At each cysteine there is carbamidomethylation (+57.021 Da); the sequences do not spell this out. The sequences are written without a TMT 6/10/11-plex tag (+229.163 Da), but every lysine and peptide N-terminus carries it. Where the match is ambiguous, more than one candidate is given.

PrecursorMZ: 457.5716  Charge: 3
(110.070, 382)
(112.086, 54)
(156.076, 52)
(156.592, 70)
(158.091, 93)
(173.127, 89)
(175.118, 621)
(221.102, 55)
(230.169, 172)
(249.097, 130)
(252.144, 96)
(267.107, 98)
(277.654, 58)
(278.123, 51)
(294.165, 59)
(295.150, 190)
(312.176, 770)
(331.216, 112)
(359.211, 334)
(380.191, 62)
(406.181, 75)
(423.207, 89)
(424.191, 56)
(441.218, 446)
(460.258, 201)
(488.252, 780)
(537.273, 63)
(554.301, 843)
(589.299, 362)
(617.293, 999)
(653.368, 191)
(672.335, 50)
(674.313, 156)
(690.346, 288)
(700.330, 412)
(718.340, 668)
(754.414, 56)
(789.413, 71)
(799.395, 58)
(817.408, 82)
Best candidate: EEETVLEHR
Posterior probability: 99%
Not ruled out: none close
Molecular formula: C55[13C]4H96N15[15N]O21; Error: -8.1 ppm; Share of listed intensity explained: 94%; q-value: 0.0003; Residues whose order the peaks leave open: none
Ion assignments: y1 (175.12), y2 (312.18), y2++ (156.59), y3 (441.22), y4 (554.30), y4++ (277.65), y5 (653.37), y6 (754.41), y6+++ (252.14), b1 (359.21), b2 (488.25), b3 (617.29), b4 (718.34), b5 (817.41), y1-NH3 (158.09), y2-H2O (294.17), y2-NH3 (295.15), y3-H2O (423.21), y3-NH3 (424.19), y4-NH3 (537.27), b4-H2O (700.33), b5-H2O (799.40), a1 (331.22), a2 (460.26), a3 (589.30), a4 (690.35), a5 (789.41), int. EH-H2O (249.10), int. EH (267.11), int. LEH (380.19), Imm-H (110.07), Imm-R-NH3 (112.09), cleaved tag (230.17)

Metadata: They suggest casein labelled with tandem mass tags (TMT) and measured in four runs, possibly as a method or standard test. Enzyme: trypsin. Fragmentation used: HCD.